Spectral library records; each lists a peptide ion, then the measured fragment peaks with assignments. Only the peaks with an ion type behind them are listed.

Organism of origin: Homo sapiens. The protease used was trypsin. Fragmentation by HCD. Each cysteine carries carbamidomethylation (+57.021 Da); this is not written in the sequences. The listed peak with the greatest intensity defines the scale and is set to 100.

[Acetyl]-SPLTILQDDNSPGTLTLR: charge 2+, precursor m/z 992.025
175.119 <9> (y1), 183.149 <5> (int. PL-CO), 187.144 <4> (int. LT-CO)
199.107 <8> (a2), 209.092 <38> (b2-H2O), 211.144 <5> (int. PL)
215.139 <6> (int. LT), 227.102 <4> (b2), 288.202 <7> (y2)
312.192 <8> (a3), 322.176 <34> (b3-H2O), 340.187 <4> (b3)
389.250 <18> (y3), 423.222 <78> (b4-H2O), 441.236 <13> (b4)
502.332 <11> (y4), 526.322 <4> (a5), 536.307 <53> (b5-H2O)
554.321 <6> (b5), 603.382 <4> (y5), 639.406 <5> (a6)
649.392 <18> (b6-H2O), 660.402 <5> (y6), 667.405 <3> (b6)
715.361 <3> (y13²⁺), 757.455 <69> (y7), 777.446 <4> (b7-H2O)
844.487 <19> (y8), 892.470 <4> (b8-H2O), 958.531 <30> (y9)
983.502 <4> (precursor-NH3²⁺), 1073.559 <31> (y10), 1188.583 <65> (y11)
1208.579 <4> (b11-H2O), 1298.626 <13> (y12-H2O), 1299.619 <20> (y12-NH3)
1316.642 <80> (y12), 1412.699 <9> (y13-NH3), 1429.726 <100> (y13)
1525.790 <4> (y14-NH3), 1542.812 <27> (y14), 1643.860 <20> (y15)
Estimated confidence: 99%

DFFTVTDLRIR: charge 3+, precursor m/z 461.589
120.083 <68> (imm(F)), 173.131 <12> (int. TV-CO), 175.122 <11> (y1)
201.126 <6> (int. TV), 221.131 <8> (int. FT-CO), 231.116 <6> (int. FT-H2O)
235.111 <100> (a2), 245.096 <1> (b2-H2O), 249.127 <7> (int. FT)
263.106 <16> (b2), 279.202 <18> (y4²⁺), 288.206 <3> (y2)
387.241 <2> (y6²⁺), 427.282 <1> (y3-NH3), 436.776 <6> (y7²⁺)
487.301 <30> (y8²⁺), 540.370 <2> (y4-NH3), 551.826 <1> (y9-H2O²⁺)
552.332 <2> (y9-H2O²⁺ 13C), 557.397 <6> (y4), 560.835 <41> (y9²⁺)
655.397 <2> (y5-NH3), 756.447 <13> (y6-NH3), 773.469 <5> (y6)
855.520 <5> (y7-NH3)
Estimated confidence: 99%